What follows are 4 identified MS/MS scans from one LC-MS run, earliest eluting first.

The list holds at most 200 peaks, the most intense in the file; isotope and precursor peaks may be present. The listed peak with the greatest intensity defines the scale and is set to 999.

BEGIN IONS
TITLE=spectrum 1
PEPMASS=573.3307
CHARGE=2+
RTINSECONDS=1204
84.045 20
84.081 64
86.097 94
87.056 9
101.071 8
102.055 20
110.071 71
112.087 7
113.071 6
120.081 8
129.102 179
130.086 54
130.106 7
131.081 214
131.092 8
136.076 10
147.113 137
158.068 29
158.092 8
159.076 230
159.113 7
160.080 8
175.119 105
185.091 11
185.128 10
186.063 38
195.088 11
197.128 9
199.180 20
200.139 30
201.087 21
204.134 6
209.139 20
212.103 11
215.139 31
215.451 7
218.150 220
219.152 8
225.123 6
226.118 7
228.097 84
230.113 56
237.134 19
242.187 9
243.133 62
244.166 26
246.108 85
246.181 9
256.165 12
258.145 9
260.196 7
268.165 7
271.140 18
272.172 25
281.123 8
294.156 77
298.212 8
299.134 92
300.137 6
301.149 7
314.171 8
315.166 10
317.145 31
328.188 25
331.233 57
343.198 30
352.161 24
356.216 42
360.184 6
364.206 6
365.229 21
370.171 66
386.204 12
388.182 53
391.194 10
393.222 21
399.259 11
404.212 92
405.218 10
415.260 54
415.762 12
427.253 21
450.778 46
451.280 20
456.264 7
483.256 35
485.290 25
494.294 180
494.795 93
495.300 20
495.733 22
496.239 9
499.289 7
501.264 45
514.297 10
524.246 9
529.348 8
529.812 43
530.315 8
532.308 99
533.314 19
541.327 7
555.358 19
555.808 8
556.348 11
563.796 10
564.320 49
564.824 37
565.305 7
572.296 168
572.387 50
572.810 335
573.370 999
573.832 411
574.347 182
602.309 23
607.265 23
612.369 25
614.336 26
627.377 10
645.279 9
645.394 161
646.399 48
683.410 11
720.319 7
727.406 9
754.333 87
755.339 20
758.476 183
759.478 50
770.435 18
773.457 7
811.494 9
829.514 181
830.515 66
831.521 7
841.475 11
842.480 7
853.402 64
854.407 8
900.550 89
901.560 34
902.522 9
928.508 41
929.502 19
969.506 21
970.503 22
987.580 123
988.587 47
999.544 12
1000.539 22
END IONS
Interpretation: SASAALIKGEAK
Certainty: firm
Also possible: none
Matched intensity: 51%; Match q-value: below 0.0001
Assigned peaks: 84.045 -> immonium E-H2O; 84.081 -> immonium K-NH3; 86.097 -> immonium L/I; 102.055 -> immonium E; 129.102 -> y1-H2O; 130.086 -> y1-NH3; 130.106 -> y1-H2O+i; 131.081 -> a2; 147.113 -> y1; 159.076 -> b2; 160.080 -> b2+i; 185.128 -> AL internal; 200.139 -> y2-H2O; 201.087 -> EA internal; 212.103 -> ASA-H2O internal; 218.150 -> y2; 219.152 -> y2+i; 228.097 -> b3-H2O; 230.113 -> ASA internal; 242.187 -> IK internal; 246.108 -> b3; 256.165 -> AAL internal; 298.212 -> ALI internal; 299.134 -> b4-H2O; 300.137 -> b4-H2O+i; 301.149 -> ASAA internal; 315.166 -> KGE internal; 317.145 -> b4; 343.198 -> SAAL internal; 360.184 -> a5; 370.171 -> b5-H2O; 386.204 -> y4-H2O; 388.182 -> b5; 404.212 -> y4; 405.218 -> y4+i; 415.260 -> y8²⁺; 415.762 -> y8²⁺+i; 450.778 -> y9²⁺; 451.280 -> y9²⁺+i; 483.256 -> b6-H2O; 485.290 -> y10-H2O²⁺; 494.294 -> y10²⁺; 494.795 -> y10²⁺+i; 495.300 -> y10²⁺+2i; 501.264 -> b6; 514.297 -> y5-H2O; 529.812 -> y11²⁺; 530.315 -> y11²⁺+i; 532.308 -> y5; 533.314 -> y5+i; 564.320 -> precursor-H2O²⁺; 564.824 -> precursor-H2O²⁺+i; 627.377 -> y6-H2O; 645.394 -> y6; 646.399 -> y6+i; 758.476 -> y7; 759.478 -> y7+i; 829.514 -> y8; 830.515 -> y8+i; 831.521 -> y8+2i; 900.550 -> y9; 901.560 -> y9+i; 928.508 -> b10; 987.580 -> y10; 988.587 -> y10+i; 999.544 -> b11

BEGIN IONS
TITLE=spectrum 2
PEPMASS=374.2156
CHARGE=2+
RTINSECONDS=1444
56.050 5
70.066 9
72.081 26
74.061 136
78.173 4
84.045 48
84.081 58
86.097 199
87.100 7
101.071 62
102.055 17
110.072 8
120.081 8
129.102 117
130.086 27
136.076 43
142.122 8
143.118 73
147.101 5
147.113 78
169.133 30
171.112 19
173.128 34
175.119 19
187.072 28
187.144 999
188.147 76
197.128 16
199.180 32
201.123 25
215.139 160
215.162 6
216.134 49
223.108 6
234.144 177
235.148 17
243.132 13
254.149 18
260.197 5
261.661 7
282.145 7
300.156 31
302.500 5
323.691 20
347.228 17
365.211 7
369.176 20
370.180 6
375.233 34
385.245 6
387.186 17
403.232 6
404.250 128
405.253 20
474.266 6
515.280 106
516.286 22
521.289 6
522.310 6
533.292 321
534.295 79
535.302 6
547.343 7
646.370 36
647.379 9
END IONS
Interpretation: TLEGLSK
Certainty: firm
Also possible: none
Matched intensity: 89%
Assigned peaks: 74.061 -> a1; 84.045 -> immonium E-H2O; 84.081 -> immonium K-NH3; 86.097 -> immonium L/I; 87.100 -> immonium L/I+i; 102.055 -> immonium E; 129.102 -> y1-H2O; 130.086 -> y1-NH3; 143.118 -> GL-CO internal; 147.113 -> y1; 171.112 -> GL internal; 173.128 -> LS-CO internal; 187.072 -> EG internal; 187.144 -> a2; 188.147 -> a2+i; 197.128 -> b2-H2O; 201.123 -> LS internal; 215.139 -> b2; 216.134 -> y2-H2O; 234.144 -> y2; 235.148 -> y2+i; 243.132 -> LE internal; 282.145 -> LEG-H2O internal; 300.156 -> LEG internal; 323.691 -> y6²⁺; 347.228 -> y3; 365.211 -> precursor-H2O²⁺; 387.186 -> EGLS internal; 404.250 -> y4; 405.253 -> y4+i; 515.280 -> y5-H2O; 516.286 -> y5-H2O+i; 533.292 -> y5; 534.295 -> y5+i; 535.302 -> y5+2i; 646.370 -> y6; 647.379 -> y6+i

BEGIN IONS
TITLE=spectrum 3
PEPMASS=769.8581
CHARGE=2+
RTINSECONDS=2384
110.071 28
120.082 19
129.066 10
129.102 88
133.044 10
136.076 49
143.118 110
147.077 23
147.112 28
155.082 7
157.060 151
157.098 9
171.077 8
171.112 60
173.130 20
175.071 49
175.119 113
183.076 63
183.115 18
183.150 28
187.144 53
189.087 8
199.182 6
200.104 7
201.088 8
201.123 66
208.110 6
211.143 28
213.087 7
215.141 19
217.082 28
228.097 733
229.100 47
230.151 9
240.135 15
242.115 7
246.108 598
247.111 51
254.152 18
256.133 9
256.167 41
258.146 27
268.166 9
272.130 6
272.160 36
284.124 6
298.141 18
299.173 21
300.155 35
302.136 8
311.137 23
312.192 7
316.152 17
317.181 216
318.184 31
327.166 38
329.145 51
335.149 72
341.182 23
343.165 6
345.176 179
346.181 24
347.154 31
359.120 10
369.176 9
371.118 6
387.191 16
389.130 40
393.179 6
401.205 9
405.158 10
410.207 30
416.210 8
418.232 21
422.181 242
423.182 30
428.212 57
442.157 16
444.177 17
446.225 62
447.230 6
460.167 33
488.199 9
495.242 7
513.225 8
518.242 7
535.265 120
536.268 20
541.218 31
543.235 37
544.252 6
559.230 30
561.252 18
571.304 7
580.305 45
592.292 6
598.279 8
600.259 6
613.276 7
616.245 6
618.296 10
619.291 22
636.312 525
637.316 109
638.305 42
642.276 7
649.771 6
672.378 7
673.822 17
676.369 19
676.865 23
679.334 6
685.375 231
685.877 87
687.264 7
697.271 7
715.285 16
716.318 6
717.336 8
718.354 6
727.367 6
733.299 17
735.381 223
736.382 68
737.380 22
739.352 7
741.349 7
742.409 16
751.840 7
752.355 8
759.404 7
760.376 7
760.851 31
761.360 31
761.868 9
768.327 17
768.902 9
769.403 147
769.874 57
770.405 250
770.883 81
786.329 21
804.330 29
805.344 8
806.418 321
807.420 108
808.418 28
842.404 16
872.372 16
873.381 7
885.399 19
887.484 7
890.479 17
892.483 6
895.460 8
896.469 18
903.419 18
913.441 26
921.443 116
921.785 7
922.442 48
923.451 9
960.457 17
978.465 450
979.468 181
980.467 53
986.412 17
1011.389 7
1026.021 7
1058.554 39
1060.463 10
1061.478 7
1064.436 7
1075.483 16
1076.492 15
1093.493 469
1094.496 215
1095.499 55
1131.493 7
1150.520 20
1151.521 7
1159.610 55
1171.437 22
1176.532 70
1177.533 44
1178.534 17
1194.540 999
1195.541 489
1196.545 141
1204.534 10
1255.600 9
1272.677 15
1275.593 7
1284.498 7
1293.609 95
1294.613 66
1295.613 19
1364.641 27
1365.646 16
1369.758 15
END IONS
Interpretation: SSAVTDGDAVTLSC[Carbamidomethyl]R
Certainty: firm
Also possible: none
Matched intensity: 77%; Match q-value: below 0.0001
Assigned peaks: 133.044 -> immonium C(cam); 143.118 -> AV-CO internal; 147.077 -> a2; 157.060 -> b2-H2O; 171.112 -> AV internal; 175.071 -> b2; 175.119 -> y1; 187.144 -> TL-CO internal; 189.087 -> TD-CO internal; 201.123 -> VT internal; 215.141 -> TL internal; 217.082 -> TD internal; 228.097 -> b3-H2O; 229.100 -> b3-H2O+i; 240.135 -> SAV-H2O internal; 246.108 -> b3; 247.111 -> b3+i; 258.146 -> SAV internal; 272.160 -> AVT internal; 298.141 -> VTD-H2O internal; 316.152 -> VTD internal; 317.181 -> a4; 318.184 -> a4+i; 327.166 -> b4-H2O; 335.149 -> y2; 345.176 -> b4; 346.181 -> b4+i; 359.120 -> DGDA internal; 389.130 -> TDGD internal; 405.158 -> y3-NH3; 418.232 -> a5; 422.181 -> y3; 423.182 -> y3+i; 428.212 -> b5-H2O; 446.225 -> b5; 447.230 -> b5+i; 518.242 -> y4-NH3; 535.265 -> y4; 536.268 -> y4+i; 543.235 -> b6-H2O; 561.252 -> b6; 600.259 -> b7-H2O; 618.296 -> y5-H2O; 619.291 -> y5-NH3; 636.312 -> y5; 637.316 -> y5+i; 638.305 -> y12-H2O²⁺; 673.822 -> y13-H2O²⁺; 715.285 -> b8-H2O; 717.336 -> y14-H2O²⁺; 718.354 -> y6-NH3; 733.299 -> b8; 735.381 -> y6; 736.382 -> y6+i; 737.380 -> y6+2i; 760.851 -> precursor-H2O²⁺; 786.329 -> b9-H2O; 804.330 -> b9; 806.418 -> y7; 807.420 -> y7+i; 808.418 -> y7+2i; 885.399 -> b10-H2O; 921.443 -> y8; 922.442 -> y8+i; 923.451 -> y8+2i; 960.457 -> y9-H2O; 978.465 -> y9; 979.468 -> y9+i; 980.467 -> y9+2i; 1075.483 -> y10-H2O; 1076.492 -> y10-H2O+i; 1093.493 -> y10; 1094.496 -> y10+i; 1095.499 -> y10+2i; 1176.532 -> y11-H2O; 1177.533 -> y11-H2O+i; 1178.534 -> y11-H2O+2i; 1194.540 -> y11; 1195.541 -> y11+i; 1196.545 -> y11+2i; 1275.593 -> y12-H2O; 1293.609 -> y12; 1294.613 -> y12+i; 1295.613 -> y12+2i; 1364.641 -> y13; 1365.646 -> y13+i

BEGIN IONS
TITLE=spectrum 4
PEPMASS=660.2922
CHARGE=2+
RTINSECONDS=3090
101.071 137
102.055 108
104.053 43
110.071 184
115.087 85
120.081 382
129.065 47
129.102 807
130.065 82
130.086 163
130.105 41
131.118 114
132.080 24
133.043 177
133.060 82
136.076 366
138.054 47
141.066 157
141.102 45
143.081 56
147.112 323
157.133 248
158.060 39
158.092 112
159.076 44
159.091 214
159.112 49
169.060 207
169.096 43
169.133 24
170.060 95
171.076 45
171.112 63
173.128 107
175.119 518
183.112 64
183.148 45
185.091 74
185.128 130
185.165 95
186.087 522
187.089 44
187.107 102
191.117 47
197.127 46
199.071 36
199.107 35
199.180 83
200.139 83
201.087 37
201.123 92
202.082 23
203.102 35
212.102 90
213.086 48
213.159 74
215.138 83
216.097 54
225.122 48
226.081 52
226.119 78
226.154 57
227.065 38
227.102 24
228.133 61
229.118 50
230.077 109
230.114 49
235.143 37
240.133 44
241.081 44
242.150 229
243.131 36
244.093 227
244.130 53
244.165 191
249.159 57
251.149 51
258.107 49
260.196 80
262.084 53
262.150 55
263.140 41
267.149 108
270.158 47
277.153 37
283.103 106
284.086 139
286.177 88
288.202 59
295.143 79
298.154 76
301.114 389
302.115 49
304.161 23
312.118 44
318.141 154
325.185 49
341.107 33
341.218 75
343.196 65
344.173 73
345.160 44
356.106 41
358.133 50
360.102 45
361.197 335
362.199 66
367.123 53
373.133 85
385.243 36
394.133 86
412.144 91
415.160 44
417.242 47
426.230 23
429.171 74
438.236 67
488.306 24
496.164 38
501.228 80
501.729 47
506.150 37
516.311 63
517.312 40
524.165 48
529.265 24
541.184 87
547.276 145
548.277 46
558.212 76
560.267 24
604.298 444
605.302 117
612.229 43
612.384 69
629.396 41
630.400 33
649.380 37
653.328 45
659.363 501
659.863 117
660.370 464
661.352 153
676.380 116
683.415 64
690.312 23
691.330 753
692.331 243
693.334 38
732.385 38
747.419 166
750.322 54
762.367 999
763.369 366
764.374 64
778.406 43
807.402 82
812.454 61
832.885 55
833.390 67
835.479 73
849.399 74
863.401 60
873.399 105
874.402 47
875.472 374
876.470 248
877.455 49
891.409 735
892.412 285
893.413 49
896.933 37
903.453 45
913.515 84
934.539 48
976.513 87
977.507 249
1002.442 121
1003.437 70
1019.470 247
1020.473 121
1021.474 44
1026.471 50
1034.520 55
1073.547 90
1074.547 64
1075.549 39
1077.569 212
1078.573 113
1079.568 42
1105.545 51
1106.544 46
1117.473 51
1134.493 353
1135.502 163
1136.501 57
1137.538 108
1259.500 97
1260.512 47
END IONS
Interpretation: ANDQEASGWWR
Certainty: firm
Also possible: none
Matched intensity: 44%; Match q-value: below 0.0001
Assigned peaks: 101.071 -> immonium Q; 102.055 -> immonium E; 141.066 -> AS-H2O internal; 158.092 -> a2; 159.076 -> AS internal; 159.091 -> immonium W; 169.060 -> b2-NH3; 175.119 -> y1; 186.087 -> b2; 187.089 -> b2+i; 201.087 -> EA internal; 202.082 -> ND-CO internal; 216.097 -> ASG internal; 230.077 -> ND internal; 230.114 -> QE-CO internal; 244.093 -> DQ internal; 258.107 -> QE internal; 283.103 -> b3-H2O; 284.086 -> b3-NH3; 301.114 -> b3; 302.115 -> b3+i; 344.173 -> y2-NH3; 358.133 -> NDQ internal; 361.197 -> y2; 362.199 -> y2+i; 373.133 -> DQE internal; 412.144 -> b4-NH3; 429.171 -> b4; 501.228 -> y8-H2O²⁺; 501.729 -> y8-H2O²⁺+i; 529.265 -> y3-H2O; 541.184 -> b5-NH3; 547.276 -> y3; 548.277 -> y3+i; 558.212 -> b5; 604.298 -> y4; 605.302 -> y4+i; 612.229 -> b6-NH3; 691.330 -> y5; 692.331 -> y5+i; 693.334 -> y5+2i; 762.367 -> y6; 763.369 -> y6+i; 764.374 -> y6+2i; 873.399 -> y7-H2O; 874.402 -> y7-H2O+i; 891.409 -> y7; 892.412 -> y7+i; 893.413 -> y7+2i; 1002.442 -> y8-NH3; 1003.437 -> y8-NH3+i; 1019.470 -> y8; 1020.473 -> y8+i; 1021.474 -> y8+2i; 1117.473 -> y9-NH3; 1134.493 -> y9; 1135.502 -> y9+i; 1136.501 -> y9+2i
Another precursor seems to contribute: IQTTPGFANTLR/2 at m/z 659.86, with 242.150 -> b2; 288.202 -> y2; 343.196 -> b3; 875.472 -> y8; 976.513 -> y9; 1077.569 -> y10

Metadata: Taxon: Nasonia vitripennis. Proteomic profiling of heads, legs and testes of Nasonia vitripennis males across four successive pupal stages (white, red-eyed white, bicolor, black nymph), with a focus on testis differentiation. Each tissue and stage was sampled as three independent pools of 64 wasps. The proteins underwent trypsin digestion. Spectra from Q Exactive HF.